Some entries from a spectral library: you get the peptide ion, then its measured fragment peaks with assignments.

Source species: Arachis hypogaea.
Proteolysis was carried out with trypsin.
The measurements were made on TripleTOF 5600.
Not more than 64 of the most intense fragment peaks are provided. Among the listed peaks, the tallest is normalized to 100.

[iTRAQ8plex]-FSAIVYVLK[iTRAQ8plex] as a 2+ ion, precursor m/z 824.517
* MZ=136.079 | intensity=1.7 | annotation=Y immonium
* MZ=141.102 | intensity=2.6
* MZ=143.107 | intensity=3.3
* MZ=145.107 | intensity=3.8
* MZ=147.113 | intensity=1.4
* MZ=201.186 | intensity=8.1
* MZ=203.188 | intensity=2.0
* MZ=205.194 | intensity=2.1
* MZ=219.198 | intensity=6.8
* MZ=221.197 | intensity=1.9
* MZ=223.204 | intensity=1.4
* MZ=305.215 | intensity=3.2
* MZ=424.279 | intensity=1.8 | annotation=a1
* MZ=451.315 | intensity=10.3 | annotation=y1
* MZ=451.339 | intensity=2.5
* MZ=452.260 | intensity=1.9
* MZ=452.281 | intensity=9.3 | annotation=b1
* MZ=521.311 | intensity=1.3 | annotation=b2-H2O
* MZ=539.316 | intensity=2.7 | annotation=b2
* MZ=564.391 | intensity=4.7 | annotation=y2
* MZ=564.414 | intensity=2.9
* MZ=582.353 | intensity=1.5 | annotation=a3
* MZ=592.324 | intensity=1.2
* MZ=592.347 | intensity=1.8 | annotation=b3-H2O
* MZ=609.348 | intensity=1.1
* MZ=610.347 | intensity=8.5 | annotation=b3
* MZ=610.377 | intensity=1.9
* MZ=611.329 | intensity=1.2
* MZ=663.438 | intensity=1.0
* MZ=663.468 | intensity=2.7 | annotation=y3
* MZ=663.497 | intensity=1.1
* MZ=695.433 | intensity=1.3 | annotation=a4
* MZ=723.422 | intensity=10.8 | annotation=b4
* MZ=723.450 | intensity=5.2
* MZ=724.414 | intensity=1.5
* MZ=822.484 | intensity=8.2
* MZ=822.510 | intensity=7.0 | annotation=b5
* MZ=822.541 | intensity=1.2
* MZ=826.496 | intensity=1.5
* MZ=826.568 | intensity=1.5
* MZ=925.557 | intensity=1.2
* MZ=925.573 | intensity=1.6
* MZ=925.602 | intensity=3.9 | annotation=y5
* MZ=985.530 | intensity=3.0
* MZ=985.545 | intensity=2.3
* MZ=985.571 | intensity=5.2 | annotation=b6
* MZ=1038.681 | intensity=1.6 | annotation=y6
* MZ=1084.584 | intensity=1.5
* MZ=1084.610 | intensity=3.0
* MZ=1084.634 | intensity=4.2 | annotation=b7
* MZ=1196.743 | intensity=8.7 | annotation=y8
* MZ=1196.785 | intensity=1.6
* MZ=1197.687 | intensity=3.1
* MZ=1343.759 | intensity=3.2
* MZ=1343.812 | intensity=8.0
* MZ=1343.857 | intensity=3.4
* MZ=1344.784 | intensity=2.6
* MZ=1429.812 | intensity=2.7
* MZ=1430.857 | intensity=1.3
* MZ=1629.998 | intensity=1.5
* MZ=1648.008 | intensity=100.0
Estimated probability: 0.99

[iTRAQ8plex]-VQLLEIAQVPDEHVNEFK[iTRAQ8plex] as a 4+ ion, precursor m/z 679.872
* MZ=110.073 | intensity=39.9 | annotation=H immonium
* MZ=136.076 | intensity=49.0
* MZ=141.100 | intensity=15.3
* MZ=143.104 | intensity=29.3
* MZ=145.102 | intensity=19.1
* MZ=147.110 | intensity=17.3
* MZ=153.114 | intensity=13.6
* MZ=159.098 | intensity=26.6
* MZ=161.113 | intensity=16.3
* MZ=163.109 | intensity=14.6
* MZ=175.120 | intensity=22.7
* MZ=183.111 | intensity=14.5
* MZ=197.130 | intensity=17.4
* MZ=200.103 | intensity=36.3
* MZ=200.143 | intensity=14.5
* MZ=201.186 | intensity=69.0
* MZ=203.184 | intensity=31.8
* MZ=205.193 | intensity=16.6
* MZ=213.088 | intensity=13.6
* MZ=215.142 | intensity=25.4
* MZ=219.194 | intensity=38.4
* MZ=221.192 | intensity=13.6
* MZ=223.204 | intensity=17.5
* MZ=233.111 | intensity=15.5
* MZ=243.139 | intensity=19.1
* MZ=253.083 | intensity=13.5
* MZ=255.089 | intensity=17.3
* MZ=266.675 | intensity=13.6
* MZ=267.118 | intensity=16.6
* MZ=305.210 | intensity=30.8
* MZ=323.196 | intensity=14.5
* MZ=362.236 | intensity=21.7
* MZ=376.259 | intensity=24.6
* MZ=404.281 | intensity=99.0 | annotation=b1
* MZ=451.189 | intensity=23.8
* MZ=451.314 | intensity=92.7 | annotation=y1
* MZ=451.336 | intensity=31.3
* MZ=479.182 | intensity=31.8
* MZ=479.203 | intensity=33.6
* MZ=531.375 | intensity=14.5
* MZ=532.326 | intensity=75.1
* MZ=532.340 | intensity=87.7 | annotation=b2
* MZ=532.359 | intensity=36.1
* MZ=550.267 | intensity=16.3
* MZ=564.409 | intensity=13.5
* MZ=578.259 | intensity=30.8 | annotation=PDEHV internal
* MZ=598.377 | intensity=29.2 | annotation=y2
* MZ=617.423 | intensity=16.5 | annotation=a3
* MZ=645.389 | intensity=26.2
* MZ=645.412 | intensity=64.2
* MZ=645.435 | intensity=100.0 | annotation=b3
* MZ=754.469 | intensity=18.6
* MZ=758.493 | intensity=30.9
* MZ=758.522 | intensity=23.2 | annotation=b4
* MZ=772.491 | intensity=19.0
* MZ=817.368 | intensity=20.9
* MZ=841.451 | intensity=19.1
* MZ=841.476 | intensity=48.1 | annotation=y4
* MZ=887.536 | intensity=90.1
* MZ=887.564 | intensity=93.9 | annotation=b5
* MZ=940.531 | intensity=20.1 | annotation=y5
* MZ=1000.625 | intensity=17.1 | annotation=b6
* MZ=1071.649 | intensity=16.2
* MZ=1418.708 | intensity=75.5 | annotation=y9
Estimated probability: 0.99